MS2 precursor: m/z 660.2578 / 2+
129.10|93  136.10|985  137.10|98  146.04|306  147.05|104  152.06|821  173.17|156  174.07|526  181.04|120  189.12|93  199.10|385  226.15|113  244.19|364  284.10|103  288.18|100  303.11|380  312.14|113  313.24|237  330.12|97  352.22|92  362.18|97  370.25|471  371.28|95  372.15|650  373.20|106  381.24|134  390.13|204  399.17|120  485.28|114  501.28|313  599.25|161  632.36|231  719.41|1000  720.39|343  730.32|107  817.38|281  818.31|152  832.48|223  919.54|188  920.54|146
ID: [+42.0106]-MESISMMGS[+79.9663]PK (prob. 99%)
Error: +0.2 ppm
Protein: Metalloreductase STEAP2 (Steap2, Q8BWB6)
Position in protein: 1-11
Organism: Mus musculus
Neutral mass: 1318.501 Da
Stretches of unproven order: M7-S9, P10-K11
Marked peaks: 129.10 y1-H2O | 146.04 a1 | 174.07 b1 | 226.15 y2-H2O | 244.19 y2 | 303.11 b2 | 313.24 y3-H3PO4 | 362.18 a3 | 370.25 y4-H3PO4 | 371.28 y4-H3PO4 isotope | 372.15 b3-H2O | 373.20 b3-H2O isotope | 390.13 b3 | 485.28 b4-H2O | 501.28 y5-H3PO4 | 599.25 y5 | 632.36 y6-H3PO4 | 719.41 y7-H3PO4 | 720.39 y7-H3PO4 isotope | 730.32 y6 | 817.38 y7 | 818.31 y7 isotope | 832.48 y8-H3PO4 | 919.54 y9-H3PO4

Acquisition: The sample analysed here came from Mus musculus. Acquisition was done on Orbitrap Fusion Lumos. MS2 resolution: low (0.5 m/z tolerance).